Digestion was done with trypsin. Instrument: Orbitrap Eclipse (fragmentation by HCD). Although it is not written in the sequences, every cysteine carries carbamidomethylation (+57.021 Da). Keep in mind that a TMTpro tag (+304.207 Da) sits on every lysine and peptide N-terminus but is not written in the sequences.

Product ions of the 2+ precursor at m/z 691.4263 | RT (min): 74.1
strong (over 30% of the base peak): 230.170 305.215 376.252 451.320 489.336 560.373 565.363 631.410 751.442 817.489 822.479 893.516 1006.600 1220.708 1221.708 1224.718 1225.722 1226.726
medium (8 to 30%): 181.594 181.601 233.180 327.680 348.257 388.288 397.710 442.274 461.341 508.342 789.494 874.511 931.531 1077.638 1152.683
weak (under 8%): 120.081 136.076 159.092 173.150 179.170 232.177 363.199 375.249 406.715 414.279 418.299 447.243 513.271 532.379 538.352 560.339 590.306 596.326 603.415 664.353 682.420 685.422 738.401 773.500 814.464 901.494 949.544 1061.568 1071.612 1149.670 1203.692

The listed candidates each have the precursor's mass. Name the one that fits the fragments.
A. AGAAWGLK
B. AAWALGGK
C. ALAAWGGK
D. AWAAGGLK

Selected: C, ALAAWGGK. Matched b and y fragment ions: 5 for A, 9 for B, 14 for C and 5 for D.

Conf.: firm, 99%
Interpreted peaks: [(631.410, "b4"), (376.252, "b1"), (560.373, "b3"), (565.363, "y3"), (489.336, "b2"), (751.442, "y4"), (822.479, "y5"), (893.516, "y6"), (305.215, "cleaved tag"), (1006.600, "y7"), (451.320, "y1"), (817.489, "b5"), (348.257, "a1"), (508.342, "y2"), (874.511, "b6"), (789.494, "a5"), (461.341, "a2"), (931.531, "b7"), (532.379, "a3"), (603.415, "a4"), (682.420, "precursor-18^2+"), (159.092, "imm(W)")]